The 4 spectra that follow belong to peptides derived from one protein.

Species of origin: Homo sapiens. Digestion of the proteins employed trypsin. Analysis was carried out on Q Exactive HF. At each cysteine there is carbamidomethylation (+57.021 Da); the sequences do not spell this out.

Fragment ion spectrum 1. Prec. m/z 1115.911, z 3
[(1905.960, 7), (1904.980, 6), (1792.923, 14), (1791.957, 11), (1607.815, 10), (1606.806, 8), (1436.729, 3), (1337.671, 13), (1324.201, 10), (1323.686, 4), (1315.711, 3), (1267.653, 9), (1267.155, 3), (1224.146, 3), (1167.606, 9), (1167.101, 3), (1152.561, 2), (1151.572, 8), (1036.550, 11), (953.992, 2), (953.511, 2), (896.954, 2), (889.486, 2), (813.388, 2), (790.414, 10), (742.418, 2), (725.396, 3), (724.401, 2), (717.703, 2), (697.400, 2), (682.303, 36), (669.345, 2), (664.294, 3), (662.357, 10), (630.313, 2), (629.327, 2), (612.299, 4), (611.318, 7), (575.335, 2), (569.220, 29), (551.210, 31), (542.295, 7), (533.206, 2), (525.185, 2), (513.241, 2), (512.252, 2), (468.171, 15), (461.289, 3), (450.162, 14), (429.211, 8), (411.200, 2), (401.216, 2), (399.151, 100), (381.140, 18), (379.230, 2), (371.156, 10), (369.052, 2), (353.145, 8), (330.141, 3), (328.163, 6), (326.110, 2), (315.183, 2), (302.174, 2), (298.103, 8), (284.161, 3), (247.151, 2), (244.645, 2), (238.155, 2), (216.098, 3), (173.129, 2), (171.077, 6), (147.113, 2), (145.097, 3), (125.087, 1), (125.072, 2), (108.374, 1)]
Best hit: [-17.0265]-QDATSTIISITNNVIGQGLVWDFVQSNWKK
Posterior probability: 99%
Peak identities: y1 = 147.113; internal TN = 216.098; b3 = 298.103; internal WK = 315.183; internal NNV = 328.163; internal TNN = 330.141; a4 = 371.156; b4-H2O = 381.140; b4 = 399.151; internal TNNV = 429.211; y3 = 461.289; b5-H2O = 468.171; b6-H2O = 569.220; y4 = 575.335; y5 = 662.357; y10++ = 669.345; b7-H2O = 682.303; y6 = 790.414; b8 = 813.388; y7 = 889.486; y8 = 1036.550; y9 = 1151.572; y20++ = 1167.101; y22++ = 1267.155; y22++ 13C = 1267.653; y23++ = 1323.686; y10 = 1337.671; y11 = 1436.729; y13 = 1606.806; y13 13C = 1607.815; y16 = 1904.980

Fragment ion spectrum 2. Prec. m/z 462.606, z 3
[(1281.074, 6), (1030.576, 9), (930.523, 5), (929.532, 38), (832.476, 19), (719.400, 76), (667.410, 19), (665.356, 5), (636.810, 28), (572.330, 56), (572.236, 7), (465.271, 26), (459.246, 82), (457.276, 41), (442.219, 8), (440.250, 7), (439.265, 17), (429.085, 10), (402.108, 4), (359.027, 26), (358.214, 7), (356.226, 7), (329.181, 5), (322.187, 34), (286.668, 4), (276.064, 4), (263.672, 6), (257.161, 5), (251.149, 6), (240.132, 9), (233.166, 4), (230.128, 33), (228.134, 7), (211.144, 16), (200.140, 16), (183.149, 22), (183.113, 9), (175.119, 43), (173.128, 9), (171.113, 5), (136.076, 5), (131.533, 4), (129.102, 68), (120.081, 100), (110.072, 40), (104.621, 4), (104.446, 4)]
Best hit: KQVTPLFIHFR
Posterior probability: 99%
Peak identities: imm(H) = 110.072; b2-H2O++ = 120.081; y1 = 175.119; internal PL-CO = 183.149; internal QV-CO = 200.140; internal PL = 211.144; internal QV = 228.134; y3++ = 230.128; b2-NH3 = 240.132; internal IH = 251.149; b2 = 257.161; y4++ = 286.668; y2 = 322.187; internal QVT = 329.181; b3 = 356.226; internal PLF = 358.214; b4-H2O = 439.265; b4-NH3 = 440.250; y3-NH3 = 442.219; b4 = 457.276; y3 = 459.246; y7++ = 465.271; y4 = 572.330; b6 = 667.410; y5 = 719.400; y6 = 832.476; y7 = 929.532; y8 = 1030.576

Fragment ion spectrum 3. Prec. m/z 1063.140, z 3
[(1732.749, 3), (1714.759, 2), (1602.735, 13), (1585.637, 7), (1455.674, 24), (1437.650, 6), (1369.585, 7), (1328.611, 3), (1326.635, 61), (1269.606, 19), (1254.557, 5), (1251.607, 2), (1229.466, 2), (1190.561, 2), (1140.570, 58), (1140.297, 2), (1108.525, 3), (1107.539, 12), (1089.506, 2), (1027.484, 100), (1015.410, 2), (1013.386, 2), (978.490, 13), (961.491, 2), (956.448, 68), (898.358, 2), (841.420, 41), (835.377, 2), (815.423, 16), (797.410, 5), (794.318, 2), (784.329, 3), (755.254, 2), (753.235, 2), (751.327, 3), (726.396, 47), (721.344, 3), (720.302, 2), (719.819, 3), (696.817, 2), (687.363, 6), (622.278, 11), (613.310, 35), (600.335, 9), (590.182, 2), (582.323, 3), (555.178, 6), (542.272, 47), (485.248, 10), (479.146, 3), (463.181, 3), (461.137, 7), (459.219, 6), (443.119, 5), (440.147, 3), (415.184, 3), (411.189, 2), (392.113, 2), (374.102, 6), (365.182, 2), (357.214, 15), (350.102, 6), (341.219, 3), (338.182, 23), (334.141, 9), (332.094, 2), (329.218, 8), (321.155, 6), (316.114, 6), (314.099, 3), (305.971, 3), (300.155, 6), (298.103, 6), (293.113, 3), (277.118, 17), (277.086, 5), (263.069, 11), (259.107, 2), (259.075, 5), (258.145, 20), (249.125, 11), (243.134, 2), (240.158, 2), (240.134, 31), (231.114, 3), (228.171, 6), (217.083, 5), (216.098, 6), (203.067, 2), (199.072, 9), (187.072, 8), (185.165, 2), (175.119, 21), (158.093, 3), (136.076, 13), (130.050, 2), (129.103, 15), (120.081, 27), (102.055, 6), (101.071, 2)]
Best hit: GSLVKDSQYEM[+15.9949]DSEFEGELADDLAGFYR
Posterior probability: 99%
Peak identities: imm(Q) = 101.071; imm(E) = 102.055; imm(F) = 120.081; imm(Y) = 136.076; y1-NH3 = 158.093; y1 = 175.119; internal EG = 187.072; internal SE-H2O = 199.072; internal DS = 203.067; internal SQ = 216.098; internal SE = 217.083; internal VK = 228.171; b3-H2O = 240.134; internal EL = 243.134; internal EF-CO = 249.125; b3 = 258.145; internal EM[+15.9949]-H2O = 259.075; internal EF-H2O = 259.107; internal M[+15.9949]D = 263.069; internal EM[+15.9949] = 277.086; internal EF = 277.118; internal YE = 293.113; internal EGE-H2O = 298.103; internal GEL = 300.155; internal EGE = 316.114; y2-NH3 = 321.155; a4 = 329.218; internal FEG = 334.141; y2 = 338.182; internal M[+15.9949]DS = 350.102; b4 = 357.214; internal EM[+15.9949]D-H2O = 374.102; internal EM[+15.9949]D = 392.113; internal LADD = 415.184; internal YEM[+15.9949] = 440.147; internal KDSQ = 459.219; internal EFEG = 463.181; internal EM[+15.9949]DS = 479.146; y3 = 485.248; y4 = 542.272; internal YEM[+15.9949]D = 555.178; b6-H2O = 582.323; b6 = 600.335; y5 = 613.310; b7 = 687.363; b13-H2O++ = 719.819; b13-NH3++ = 720.302; y6 = 726.396; b14-H2O++ = 784.329; b8-H2O = 797.410; b8 = 815.423; y7 = 841.420; y8 = 956.448; b9 = 978.490; b18-H2O++ = 1015.410; y9 = 1027.484; b10-H2O = 1089.506; b10 = 1107.539; y10 = 1140.570; b11-CH4SO = 1190.561; y11-H2O = 1251.607; b11 = 1254.557; y11 = 1269.606; y12 = 1326.635; b12 = 1369.585; y13-H2O = 1437.650; y13 = 1455.674; y14 = 1602.735; b15 = 1732.749

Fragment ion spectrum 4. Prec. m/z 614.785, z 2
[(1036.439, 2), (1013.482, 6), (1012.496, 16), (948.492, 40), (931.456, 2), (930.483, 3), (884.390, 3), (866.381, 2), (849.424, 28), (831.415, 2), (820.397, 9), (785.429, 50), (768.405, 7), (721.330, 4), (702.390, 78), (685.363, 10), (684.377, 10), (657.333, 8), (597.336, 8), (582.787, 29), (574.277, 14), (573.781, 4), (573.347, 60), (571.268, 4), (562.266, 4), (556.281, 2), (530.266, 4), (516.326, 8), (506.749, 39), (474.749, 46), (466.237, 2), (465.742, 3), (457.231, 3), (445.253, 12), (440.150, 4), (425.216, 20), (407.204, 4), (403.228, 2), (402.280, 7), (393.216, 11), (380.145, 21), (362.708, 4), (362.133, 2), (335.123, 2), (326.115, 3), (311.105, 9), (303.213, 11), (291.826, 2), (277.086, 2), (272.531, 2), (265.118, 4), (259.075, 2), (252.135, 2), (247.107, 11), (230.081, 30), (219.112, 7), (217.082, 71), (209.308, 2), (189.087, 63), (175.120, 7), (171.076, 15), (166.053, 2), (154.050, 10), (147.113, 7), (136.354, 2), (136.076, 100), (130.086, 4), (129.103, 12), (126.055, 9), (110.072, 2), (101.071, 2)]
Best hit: SEYM[+15.9949]EGNVRK
Posterior probability: 99%
Peak identities: y1-H2O = 129.103; y1-NH3 = 130.086; imm(Y) = 136.076; y1 = 147.113; a2 = 189.087; b2 = 217.082; internal M[+15.9949]E-H2O = 259.075; internal M[+15.9949]E = 277.086; y2 = 303.213; internal YM[+15.9949] = 311.105; b3-H2O = 362.133; b3 = 380.145; y7-CH4SO++ = 393.216; y3 = 402.280; y7++ = 425.216; internal EYM[+15.9949] = 440.150; y8-CH4SO++ = 474.749; y8++ = 506.749; y4 = 516.326; y9-H2O++ = 562.266; y9++ = 571.268; y5 = 573.347; precursor-CH4SO++ = 582.787; y6-H2O = 684.377; y6-NH3 = 685.363; y6 = 702.390; y7-CH4SO = 785.429; y7-H2O = 831.415; y7 = 849.424; y8-CH4SO = 948.492; y8 = 1012.496

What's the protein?
Aminopeptidase N (ANPEP, P15144).

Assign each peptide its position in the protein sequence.
GSLVKDSQYEMDSEFEGELADDLAGFYR (168-195), SEYMEGNVRK (196-205), KQVTPLFIHFR (724-734), QDATSTIISITNNVIGQGLVWDFVQSNWKK (857-886).

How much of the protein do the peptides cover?
Coverage by residue: 79 of 967 (8%).